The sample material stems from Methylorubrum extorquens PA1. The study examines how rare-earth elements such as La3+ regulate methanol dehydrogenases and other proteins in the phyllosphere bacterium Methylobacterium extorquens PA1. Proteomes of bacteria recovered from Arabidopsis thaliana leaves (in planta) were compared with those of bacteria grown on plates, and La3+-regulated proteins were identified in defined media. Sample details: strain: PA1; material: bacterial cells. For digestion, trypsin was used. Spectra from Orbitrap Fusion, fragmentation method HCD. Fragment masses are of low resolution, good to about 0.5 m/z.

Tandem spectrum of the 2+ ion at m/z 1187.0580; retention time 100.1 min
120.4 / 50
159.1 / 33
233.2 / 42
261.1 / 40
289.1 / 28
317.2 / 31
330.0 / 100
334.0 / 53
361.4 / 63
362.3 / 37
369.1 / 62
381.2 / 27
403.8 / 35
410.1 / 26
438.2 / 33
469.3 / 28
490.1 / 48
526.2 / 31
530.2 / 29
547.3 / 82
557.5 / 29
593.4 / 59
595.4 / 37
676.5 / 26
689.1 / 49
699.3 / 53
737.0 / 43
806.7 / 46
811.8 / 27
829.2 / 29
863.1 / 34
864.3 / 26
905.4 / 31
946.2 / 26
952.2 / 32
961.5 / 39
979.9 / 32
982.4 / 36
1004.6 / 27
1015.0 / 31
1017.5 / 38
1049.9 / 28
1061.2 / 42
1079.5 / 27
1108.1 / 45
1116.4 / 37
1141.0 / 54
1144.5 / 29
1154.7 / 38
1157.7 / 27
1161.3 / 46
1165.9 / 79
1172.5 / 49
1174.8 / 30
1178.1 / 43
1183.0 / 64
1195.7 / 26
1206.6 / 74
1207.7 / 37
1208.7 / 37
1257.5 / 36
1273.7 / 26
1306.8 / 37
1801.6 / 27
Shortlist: {"FLSFGESGN[Deamidated]GAVMVDNAEWLTK": "45%", "FLSFGESGNGAVMVDN[Deamidated]AEWLTK": "35%", "something unlisted": "20%"}
Observed mass: 2372.101 Da
Peaks accounted for, assuming the first:
120.4 / 50 n/a
159.1 / 33 W immonium
233.2 / 42 a2
261.1 / 40 b2
289.1 / 28 n/a
317.2 / 31 n/a
330.0 / 100 n/a
334.0 / 53 n/a
361.4 / 63 y3
362.3 / 37 n/a
369.1 / 62 n/a
381.2 / 27 n/a
403.8 / 35 n/a
410.1 / 26 n/a
438.2 / 33 n/a
469.3 / 28 n/a
490.1 / 48 n/a
526.2 / 31 n/a
530.2 / 29 y4-NH3
547.3 / 82 y4
557.5 / 29 n/a
593.4 / 59 n/a
595.4 / 37 n/a
676.5 / 26 y5
689.1 / 49 y12^2
699.3 / 53 n/a
737.0 / 43 n/a
806.7 / 46 n/a
811.8 / 27 n/a
829.2 / 29 n/a
863.1 / 34 n/a
864.3 / 26 n/a
905.4 / 31 n/a
946.2 / 26 n/a
952.2 / 32 n/a
961.5 / 39 n/a
979.9 / 32 n/a
982.4 / 36 n/a
1004.6 / 27 y19-H2O^2
1015.0 / 31 n/a
1017.5 / 38 n/a
1049.9 / 28 n/a
1061.2 / 42 n/a
1079.5 / 27 n/a
1108.1 / 45 n/a
1116.4 / 37 n/a
1141.0 / 54 n/a
1144.5 / 29 n/a
1154.7 / 38 n/a
1157.7 / 27 n/a
1161.3 / 46 n/a
1165.9 / 79 n/a
1172.5 / 49 n/a
1174.8 / 30 n/a
1178.1 / 43 precursor-H2O^2
1183.0 / 64 n/a
1195.7 / 26 n/a
1206.6 / 74 y10
1207.7 / 37 y10 13C
1208.7 / 37 n/a
1257.5 / 36 n/a
1273.7 / 26 n/a
1306.8 / 37 n/a
1801.6 / 27 n/a